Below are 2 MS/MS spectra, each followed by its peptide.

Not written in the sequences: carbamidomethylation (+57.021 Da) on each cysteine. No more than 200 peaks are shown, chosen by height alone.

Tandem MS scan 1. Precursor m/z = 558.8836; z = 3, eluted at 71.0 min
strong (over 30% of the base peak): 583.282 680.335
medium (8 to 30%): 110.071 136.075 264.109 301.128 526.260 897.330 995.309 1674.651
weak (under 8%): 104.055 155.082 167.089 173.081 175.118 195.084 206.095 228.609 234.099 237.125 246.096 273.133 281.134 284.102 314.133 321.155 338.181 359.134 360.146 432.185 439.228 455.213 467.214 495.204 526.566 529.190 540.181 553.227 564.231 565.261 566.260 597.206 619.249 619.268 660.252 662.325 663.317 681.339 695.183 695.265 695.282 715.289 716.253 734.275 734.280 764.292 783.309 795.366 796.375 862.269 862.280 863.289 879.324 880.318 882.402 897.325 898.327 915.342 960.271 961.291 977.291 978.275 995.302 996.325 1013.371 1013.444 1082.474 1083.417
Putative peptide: YHGHS(ph)MSDPGSTYR
Confidence in the match: 0.99
Other contenders: none close
Labelled peaks:
y6 680.335
y5 583.282
b8-H3PO4 897.330
y4 526.260
b2 301.128
b8 995.309
Imm-Y 136.075
Imm-H 110.071
y7 795.366
y6-NH3 663.317
y3 439.228
b5-H3PO4 564.231
a2 273.133
y6-H2O 662.325
y8 882.402
y2 338.181
y2-NH3 321.155
b4 495.204
a4 467.214
y1 175.118
b6-H3PO4 695.265
PG internal 155.082
b7-H2O 862.269
Imm-M 104.055
y9 1013.444
y7 iso1 796.375
y6 iso1 681.339
b8-H2O 977.291
b8-H3PO4 iso1 898.327

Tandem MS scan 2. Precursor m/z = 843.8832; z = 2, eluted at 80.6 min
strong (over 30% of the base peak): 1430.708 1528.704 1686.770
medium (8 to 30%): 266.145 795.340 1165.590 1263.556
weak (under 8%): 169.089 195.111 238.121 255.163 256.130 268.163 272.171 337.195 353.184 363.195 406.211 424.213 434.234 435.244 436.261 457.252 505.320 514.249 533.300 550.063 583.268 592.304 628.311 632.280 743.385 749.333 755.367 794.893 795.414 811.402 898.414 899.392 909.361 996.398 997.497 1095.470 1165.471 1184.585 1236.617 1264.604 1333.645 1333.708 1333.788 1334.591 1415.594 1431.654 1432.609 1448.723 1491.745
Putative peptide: SAPPAPAVSGGS(ph)GGGGGAPR
Confidence in the match: 0.90
Other contenders: SAPPAPAVS(ph)GGSGGGGGAPR (prob. 0.05)
The doubt is over which residue is modified.
Labelled peaks for the leading candidate:
precursor 1686.770
y18 1528.704
y18-H3PO4 1430.708
y15 1263.556
y15-H3PO4 1165.590
y17 1431.654
b5 424.213
b5-H2O 406.211
y12-H3PO4 898.414
precursor-H3PO4++ 794.893
b4 353.184
y12 996.398
y13-H3PO4 997.497
y17-H3PO4 1333.645
y8 628.311
b7 592.304
y15++ 632.280
y2 272.171
y11 909.361
y16 1334.591
y16-H3PO4 1236.617
b3 256.130
b3-H2O 238.121
y5 457.252
y13 1095.470
b18 1415.594

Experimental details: The study asks how abscisic acid signalling through protein phosphorylation changes during after-ripening, when barley seed dormancy is lost. Phosphoproteomes of embryos from barley grains were compared. The proteins were cleaved with trypsin. Mass spectrometer: TripleTOF 5600.